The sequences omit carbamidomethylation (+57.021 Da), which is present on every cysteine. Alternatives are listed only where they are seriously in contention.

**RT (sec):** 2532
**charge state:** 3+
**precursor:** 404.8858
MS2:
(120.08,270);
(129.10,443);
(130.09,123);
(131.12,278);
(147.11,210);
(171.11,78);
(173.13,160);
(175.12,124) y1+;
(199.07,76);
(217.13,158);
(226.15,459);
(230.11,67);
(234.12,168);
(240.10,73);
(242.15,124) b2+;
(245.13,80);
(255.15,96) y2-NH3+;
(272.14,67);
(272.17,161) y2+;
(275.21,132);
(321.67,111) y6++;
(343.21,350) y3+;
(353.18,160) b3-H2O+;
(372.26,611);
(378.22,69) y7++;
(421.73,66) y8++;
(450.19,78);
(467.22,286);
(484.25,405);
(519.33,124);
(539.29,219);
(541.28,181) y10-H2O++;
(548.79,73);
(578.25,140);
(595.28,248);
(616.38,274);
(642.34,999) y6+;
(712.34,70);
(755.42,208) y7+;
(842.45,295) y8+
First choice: LQESLMS[-18.0106]VAPR
Conf.: 0.85
Also possible: none found
Modifications: dehydration on S7 | Elemental formula: C52H89N15O16S | Share of listed intensity explained: 35% | Cleavages seen: 7 of 10 | Observed mass: 1211.636 Da | Stretches of unproven order: L1-Q2, M6-V8

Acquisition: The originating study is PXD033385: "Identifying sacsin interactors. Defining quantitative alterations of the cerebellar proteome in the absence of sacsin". Organisms in this study: Homo sapiens and Mus musculus. Recorded for this sample: strain: C57BL/6; material: cerebellum; genotype: Sacs knockout; extract: whole tissue lysate (8 M urea); method: Orbitrap Exploris 480. Enzymatic digestion was performed using trypsin. Ions fragmented via HCD.